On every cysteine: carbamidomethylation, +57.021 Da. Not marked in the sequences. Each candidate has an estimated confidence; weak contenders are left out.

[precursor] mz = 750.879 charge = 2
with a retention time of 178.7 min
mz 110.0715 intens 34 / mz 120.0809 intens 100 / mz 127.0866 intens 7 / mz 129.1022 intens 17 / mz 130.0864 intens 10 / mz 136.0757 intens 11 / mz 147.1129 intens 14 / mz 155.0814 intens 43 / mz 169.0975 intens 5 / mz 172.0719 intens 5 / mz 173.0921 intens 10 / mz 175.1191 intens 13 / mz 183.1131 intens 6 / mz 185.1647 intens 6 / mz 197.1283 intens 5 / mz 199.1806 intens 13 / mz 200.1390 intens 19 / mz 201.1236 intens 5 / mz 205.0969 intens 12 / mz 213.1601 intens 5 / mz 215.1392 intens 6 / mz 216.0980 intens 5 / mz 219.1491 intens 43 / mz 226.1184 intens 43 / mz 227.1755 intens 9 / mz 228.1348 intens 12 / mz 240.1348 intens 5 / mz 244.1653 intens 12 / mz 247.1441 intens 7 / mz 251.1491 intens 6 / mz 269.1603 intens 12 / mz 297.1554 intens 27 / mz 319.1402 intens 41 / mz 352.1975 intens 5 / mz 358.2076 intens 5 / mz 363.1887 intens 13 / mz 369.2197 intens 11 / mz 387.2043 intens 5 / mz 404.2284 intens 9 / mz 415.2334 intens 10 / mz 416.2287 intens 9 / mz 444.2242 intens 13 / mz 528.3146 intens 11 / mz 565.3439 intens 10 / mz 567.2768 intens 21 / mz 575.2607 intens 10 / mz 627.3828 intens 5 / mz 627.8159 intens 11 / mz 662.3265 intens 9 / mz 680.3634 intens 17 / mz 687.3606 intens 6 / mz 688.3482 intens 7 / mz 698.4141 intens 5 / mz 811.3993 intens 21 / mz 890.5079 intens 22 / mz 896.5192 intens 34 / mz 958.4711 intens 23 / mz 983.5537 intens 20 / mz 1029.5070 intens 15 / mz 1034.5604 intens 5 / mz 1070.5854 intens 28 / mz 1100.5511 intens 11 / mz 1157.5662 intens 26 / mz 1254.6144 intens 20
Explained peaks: 147.11 [y1], 363.19 [y3], 567.28 [y5], 680.36 [y6], 811.40 [y7], 958.47 [y8], 1029.51 [y9], 1100.55 [y10], 1157.57 [y11], 1254.61 [y12], 627.82 [y12^2], 247.14 [b2], 129.10 [y1-18], 130.09 [y1-17], 219.15 [a2], 226.12 [internal-PGA], 297.16 [internal-PGAA], 444.22 [internal-PGAAF], 575.26 [internal-PGAAFM], 120.08 [imm F]
Peptide call: FVPGAAFMLGFSEK (prob. 99%)
Calculated mass: 1499.7483 Da
Intensity explained: 47%
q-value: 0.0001
Source protein: Uncharacterized protein (VIT2, H0Z847)
Protein's organism: Taeniopygia guttata
Order taken from the database: F1-V2, G10-F11, S12-E13

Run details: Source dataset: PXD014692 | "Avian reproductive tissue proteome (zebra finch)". The sample was sourced from Taeniopygia guttata. Digestion of the proteins employed trypsin. Fragmentation by HCD; spectra measured on Q Exactive.